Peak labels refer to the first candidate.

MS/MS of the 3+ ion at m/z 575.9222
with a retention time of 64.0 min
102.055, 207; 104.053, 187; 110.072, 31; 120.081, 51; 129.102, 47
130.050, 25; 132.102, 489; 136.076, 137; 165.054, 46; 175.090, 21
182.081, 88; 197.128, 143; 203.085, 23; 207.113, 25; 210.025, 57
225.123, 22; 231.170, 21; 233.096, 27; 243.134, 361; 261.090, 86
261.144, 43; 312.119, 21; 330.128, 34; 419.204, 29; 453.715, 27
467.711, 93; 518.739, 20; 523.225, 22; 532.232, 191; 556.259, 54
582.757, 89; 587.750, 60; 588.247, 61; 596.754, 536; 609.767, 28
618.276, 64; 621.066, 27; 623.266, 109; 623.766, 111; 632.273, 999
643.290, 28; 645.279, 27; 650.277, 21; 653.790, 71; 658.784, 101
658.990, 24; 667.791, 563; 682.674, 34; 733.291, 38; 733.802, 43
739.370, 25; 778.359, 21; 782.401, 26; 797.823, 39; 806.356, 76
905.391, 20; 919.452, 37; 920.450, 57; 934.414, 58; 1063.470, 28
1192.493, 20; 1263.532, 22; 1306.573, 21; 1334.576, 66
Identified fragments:
102.055 → immonium E
104.053 → immonium M
110.072 → immonium H
120.081 → immonium F
132.102 → y(1)
136.076 → immonium Y
175.090 → int. AM-28
203.085 → int. AM
233.096 → int. ME-28
243.134 → y(2)-18
261.090 → int. ME
261.144 → y(2)
312.119 → int. EEA-18
330.128 → int. EEA
419.204 → b(3)
467.711 → b(7)(2+)
523.225 → b(8)-18(2+)
532.232 → b(8)(2+)
556.259 → b(4)
587.750 → b(9)-18(2+)
588.247 → b(9)-18(2+)+i
596.754 → b(9)(2+)
623.266 → b(10)-18(2+)
623.766 → b(10)-18(2+)+i
632.273 → b(10)(2+)
643.290 → b(5)
658.784 → b(11)-18(2+)
667.791 → b(11)(2+)
778.359 → a(6)
806.356 → b(6)
934.414 → b(7)
1192.493 → b(9)
1263.532 → b(10)
1306.573 → a(11)
1334.576 → b(11)
Assignment: FRDHSYQEEAAMEL, 0.99
Modifications: none
Molecular formula: C74H108N20O26S
Calculated mass: 1724.7464 Da
Precursor mass error: -1.0 ppm
Protein match: Myelin-oligodendrocyte glycoprotein (MOG, Q16653)
Position in protein: 129-142
Protein's organism: Homo sapiens
Precursor neutral mass: 1724.745 Da
Order taken from the database: F1-D3

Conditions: Species: Homo sapiens. Sample details: material: prefrontal cortex, sarkosyl-insoluble filament extract; clinical group: FTLD-TDP type C; extract: sarkosyl-insoluble, chymotrypsin digest; fraction: 1. Digest: chymotrypsin. Fragmentation: HCD; instrument: Q Exactive Plus.